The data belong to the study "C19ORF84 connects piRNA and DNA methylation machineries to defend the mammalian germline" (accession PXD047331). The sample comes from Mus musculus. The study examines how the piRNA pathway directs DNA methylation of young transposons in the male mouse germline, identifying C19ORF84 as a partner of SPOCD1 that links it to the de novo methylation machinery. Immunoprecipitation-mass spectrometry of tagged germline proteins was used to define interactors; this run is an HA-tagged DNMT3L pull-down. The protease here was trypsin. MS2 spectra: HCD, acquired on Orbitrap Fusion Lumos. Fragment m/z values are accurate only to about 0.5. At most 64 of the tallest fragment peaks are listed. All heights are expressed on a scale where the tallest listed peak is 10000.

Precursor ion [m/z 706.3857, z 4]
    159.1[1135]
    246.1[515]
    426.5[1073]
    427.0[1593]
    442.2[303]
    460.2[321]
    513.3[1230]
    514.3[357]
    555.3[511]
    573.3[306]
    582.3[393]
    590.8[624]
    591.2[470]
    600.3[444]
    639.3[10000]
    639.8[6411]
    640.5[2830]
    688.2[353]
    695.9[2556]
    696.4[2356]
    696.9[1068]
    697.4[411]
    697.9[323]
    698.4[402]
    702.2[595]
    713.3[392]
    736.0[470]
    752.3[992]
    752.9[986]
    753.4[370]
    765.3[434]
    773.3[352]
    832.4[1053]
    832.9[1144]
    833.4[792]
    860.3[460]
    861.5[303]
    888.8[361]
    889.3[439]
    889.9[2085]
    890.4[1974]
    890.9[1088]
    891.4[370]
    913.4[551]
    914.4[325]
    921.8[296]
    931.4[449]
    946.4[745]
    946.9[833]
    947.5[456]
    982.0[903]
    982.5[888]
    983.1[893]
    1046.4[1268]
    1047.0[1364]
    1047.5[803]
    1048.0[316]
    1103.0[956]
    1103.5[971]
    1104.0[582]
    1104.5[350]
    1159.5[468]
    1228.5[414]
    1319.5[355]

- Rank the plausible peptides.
  * SASGTTLLEALDC(cam)ILPPTRPTDKPLR | 0.99

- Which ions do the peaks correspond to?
  159.1 b2; 246.1 b3; 513.3 y4; 514.3 y4 iso1; 600.3 b7-H2O; 639.3 y11++; 695.9 y12++; 713.3 b8-H2O; 752.3 y13++; 832.9 y14++; 889.9 y15++; 931.4 b10; 946.9 y16++; 982.0 y17++; 1047.0 y18++; 1103.5 y19++; 1319.5 b13

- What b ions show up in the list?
  b2, b3, b10 and b13.